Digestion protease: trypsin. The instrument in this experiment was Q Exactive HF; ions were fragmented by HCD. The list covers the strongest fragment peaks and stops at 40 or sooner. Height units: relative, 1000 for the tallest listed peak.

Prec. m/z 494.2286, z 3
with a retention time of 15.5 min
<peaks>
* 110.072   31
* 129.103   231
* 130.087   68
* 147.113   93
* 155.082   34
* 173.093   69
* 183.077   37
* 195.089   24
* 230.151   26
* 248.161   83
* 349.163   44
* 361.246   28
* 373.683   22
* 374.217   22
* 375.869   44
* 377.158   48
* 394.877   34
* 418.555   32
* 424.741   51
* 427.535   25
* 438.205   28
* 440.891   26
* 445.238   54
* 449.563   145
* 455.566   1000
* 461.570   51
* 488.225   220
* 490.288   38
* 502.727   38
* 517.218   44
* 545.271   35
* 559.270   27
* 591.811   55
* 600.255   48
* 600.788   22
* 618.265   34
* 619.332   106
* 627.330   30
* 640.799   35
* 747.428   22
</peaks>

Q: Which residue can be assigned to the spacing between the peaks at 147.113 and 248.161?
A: gap=101.048; residue=threonine (T); residue mass=101.048

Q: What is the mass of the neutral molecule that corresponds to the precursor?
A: Neutral mass = 3 × (m/z − 1.00728) = 1479.664 Da.

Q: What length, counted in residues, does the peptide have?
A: A total of 13 residues.

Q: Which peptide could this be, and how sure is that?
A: EAGHGT[+79.9663]TKEEITK 85%; or EAGHGTT[+79.9663]KEEITK 10%

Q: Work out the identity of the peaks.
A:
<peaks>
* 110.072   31 immonium H
* 129.103   231 y(1)-H2O
* 130.087   68 y(1)-NH3
* 147.113   93 y(1)
* 155.082   34 none
* 173.093   69 a(2)
* 183.077   37 b(2)-H2O
* 195.089   24 none
* 230.151   26 y(2)-H2O
* 248.161   83 y(2)
* 349.163   44 none
* 361.246   28 y(3)
* 373.683   22 none
* 374.217   22 y(6)^2+
* 375.869   44 none
* 377.158   48 b(4)-H2O
* 394.877   34 none
* 418.555   32 none
* 424.741   51 y(7)^2+
* 427.535   25 y(11)^3+
* 438.205   28 none
* 440.891   26 none
* 445.238   54 none
* 449.563   145 none
* 455.566   1000 none
* 461.570   51 precursor-H3PO4^3+
* 488.225   220 precursor-H2O^3+
* 490.288   38 y(4)
* 502.727   38 none
* 517.218   44 none
* 545.271   35 none
* 559.270   27 none
* 591.811   55 y(11)-H3PO4^2+
* 600.255   48 none
* 600.788   22 none
* 618.265   34 none
* 619.332   106 y(5)
* 627.330   30 y(12)-H3PO4^2+
* 640.799   35 y(11)^2+
* 747.428   22 y(6)
</peaks>